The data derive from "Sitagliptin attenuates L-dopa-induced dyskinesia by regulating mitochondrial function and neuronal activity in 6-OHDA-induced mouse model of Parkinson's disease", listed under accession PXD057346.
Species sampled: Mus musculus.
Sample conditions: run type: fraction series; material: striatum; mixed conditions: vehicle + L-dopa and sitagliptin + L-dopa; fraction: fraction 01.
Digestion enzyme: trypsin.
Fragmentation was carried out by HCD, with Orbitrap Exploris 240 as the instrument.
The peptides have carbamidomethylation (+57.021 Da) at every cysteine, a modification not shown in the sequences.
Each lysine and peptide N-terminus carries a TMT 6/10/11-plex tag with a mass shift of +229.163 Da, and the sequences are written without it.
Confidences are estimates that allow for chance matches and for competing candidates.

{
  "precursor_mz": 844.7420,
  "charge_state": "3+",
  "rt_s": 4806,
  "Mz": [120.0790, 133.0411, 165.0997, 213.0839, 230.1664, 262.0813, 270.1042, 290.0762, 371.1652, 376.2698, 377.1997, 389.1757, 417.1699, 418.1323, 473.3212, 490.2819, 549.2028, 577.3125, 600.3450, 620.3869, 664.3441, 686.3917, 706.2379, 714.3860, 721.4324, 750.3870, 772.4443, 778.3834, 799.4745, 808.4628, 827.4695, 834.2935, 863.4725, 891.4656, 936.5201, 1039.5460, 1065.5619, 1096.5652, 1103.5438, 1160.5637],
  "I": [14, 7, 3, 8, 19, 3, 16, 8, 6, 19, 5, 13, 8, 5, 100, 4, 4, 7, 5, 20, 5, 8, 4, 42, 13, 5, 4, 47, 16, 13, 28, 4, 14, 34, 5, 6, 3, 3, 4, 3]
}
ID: M(ox)LSSNIPDGFCEQSTFPK (secure)
PTMs: oxidation on M1
Monoisotopic mass: 2531.2442 Da
Error: -15.8 ppm
Bonds covered: 15 of 17
Protein match: 480-kDa ankyrinG (Ank3, W6PPR4)
Protein positions: 2960-2977
Organism: Mus musculus
Precursor neutral mass: 2531.204 Da
Order not fixed by the main ion series: P7-D8, F10-C11
Assigned peaks:
ion	m/z
y1	376.2698
y2	473.3212
y3	620.3869
y4	721.4324
y5	808.4628
y6	936.5201
y7	1065.5619
b1	377.1997
b2	490.2819
b3	577.3125
b4	664.3441
b5	778.3834
b6	891.4656
b8	1103.5438
b9	1160.5637
b4-CH4SO	600.3450
b5-CH4SO	714.3860
b6-CH4SO	827.4695
b8-CH4SO	1039.5460
b9-CH4SO	1096.5652
a5	750.3870
a6	863.4725
internal-PD	213.0839
internal-CE-CO	262.0813
internal-PDG	270.1042
internal-CE	290.0762
internal-PDGF	417.1699
internal-CEQ	418.1323
internal-PDGFCE	706.2379
F immonium	120.0790
C(cam) immonium	133.0411
whole tag	230.1664